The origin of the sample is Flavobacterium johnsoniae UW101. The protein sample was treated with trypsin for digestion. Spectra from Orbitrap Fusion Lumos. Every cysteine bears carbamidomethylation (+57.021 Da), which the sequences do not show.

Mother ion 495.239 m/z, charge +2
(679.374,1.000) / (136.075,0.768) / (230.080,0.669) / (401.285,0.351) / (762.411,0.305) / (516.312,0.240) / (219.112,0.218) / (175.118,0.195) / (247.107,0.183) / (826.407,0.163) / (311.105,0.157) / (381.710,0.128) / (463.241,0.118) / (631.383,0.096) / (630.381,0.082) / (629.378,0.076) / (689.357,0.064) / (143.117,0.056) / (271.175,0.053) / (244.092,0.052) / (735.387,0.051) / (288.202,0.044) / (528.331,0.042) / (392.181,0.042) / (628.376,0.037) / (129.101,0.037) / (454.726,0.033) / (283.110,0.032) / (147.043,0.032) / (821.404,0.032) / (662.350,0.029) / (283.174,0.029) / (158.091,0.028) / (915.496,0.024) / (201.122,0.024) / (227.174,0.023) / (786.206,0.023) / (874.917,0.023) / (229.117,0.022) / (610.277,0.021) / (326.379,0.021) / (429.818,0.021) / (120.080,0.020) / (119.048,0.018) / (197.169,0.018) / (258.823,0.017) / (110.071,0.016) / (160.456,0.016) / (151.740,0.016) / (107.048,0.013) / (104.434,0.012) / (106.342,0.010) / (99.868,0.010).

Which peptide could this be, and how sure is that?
{"YM[Oxidation]YDLLR": "high"}

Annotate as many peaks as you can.
175.118: y1 +R, 288.202: y2 +L, 401.285: y3 +L, 516.312: y4 +D, 679.374: y5 +Y, 826.407: y6 +M[Oxidation], 311.105: b2 +YM[Oxidation], 158.091: y1-NH3, 271.175: y2-NH3, 662.350: y5-NH3, 762.411: y6-CH4SO, 247.107: b2-CH4SO, 283.110: a2, 463.241: parent-CH4SO++, 201.122: DL-CO internal, 227.174: LL internal, 229.117: DL internal, 392.181: YDL internal, 136.075: imm. Y

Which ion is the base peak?
m/z 679.374 is identified as y5, representing the last 5 residues (YDLLR), charge 1+.

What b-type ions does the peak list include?
b2.